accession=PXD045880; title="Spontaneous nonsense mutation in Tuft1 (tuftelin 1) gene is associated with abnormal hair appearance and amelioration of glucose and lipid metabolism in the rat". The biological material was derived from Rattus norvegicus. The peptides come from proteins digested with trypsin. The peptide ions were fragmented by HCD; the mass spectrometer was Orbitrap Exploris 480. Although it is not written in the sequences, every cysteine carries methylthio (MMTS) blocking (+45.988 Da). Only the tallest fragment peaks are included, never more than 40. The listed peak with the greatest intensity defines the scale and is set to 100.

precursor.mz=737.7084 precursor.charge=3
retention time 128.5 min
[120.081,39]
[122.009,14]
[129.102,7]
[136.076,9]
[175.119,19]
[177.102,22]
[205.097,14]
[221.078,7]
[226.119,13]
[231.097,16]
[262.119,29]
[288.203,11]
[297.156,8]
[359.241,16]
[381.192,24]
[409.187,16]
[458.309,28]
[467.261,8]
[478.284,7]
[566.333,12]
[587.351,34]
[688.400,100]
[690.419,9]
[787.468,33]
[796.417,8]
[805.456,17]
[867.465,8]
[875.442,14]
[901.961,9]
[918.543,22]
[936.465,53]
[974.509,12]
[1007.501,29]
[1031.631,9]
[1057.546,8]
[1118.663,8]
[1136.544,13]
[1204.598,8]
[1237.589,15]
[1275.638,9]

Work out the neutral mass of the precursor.
It comes to 2210.103 Da, via (m/z − 1.00728) × 3.

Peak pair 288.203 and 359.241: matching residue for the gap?
The distance between the peaks is 71.038, which fits the residue mass of alanine (A), 71.037.

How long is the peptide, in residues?
Peptide length = 21 residues.

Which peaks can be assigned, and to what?
y1 175.119
y2 288.203
y3 359.241
y4 458.309
y5 587.351
y6 688.400
y7 787.468
y8 936.465
y9 1007.501
y10 1136.544
y11 1237.589
y17 2+ 901.961
b2 205.097
b3 262.119
b4 409.187
b9 875.442
b10 974.509
b12 1204.598
b13 1275.638
b11-H2O 1057.546
a2 177.102
a4 381.192
internal PQ 226.119
internal TE 231.097
internal PQA 297.156
internal PQAGL 467.261
internal PQAGLV 566.333
F immonium 120.081

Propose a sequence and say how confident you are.
GFGFPQAGLVTEACVTEVAIR
Reliability: 99%

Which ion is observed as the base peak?
Ion: y6. m/z: 688.400. Corresponds to the last 6 residues (TEVAIR), charge 1+.

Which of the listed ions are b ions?
b2, b3, b4, b9, b10, b12 and b13.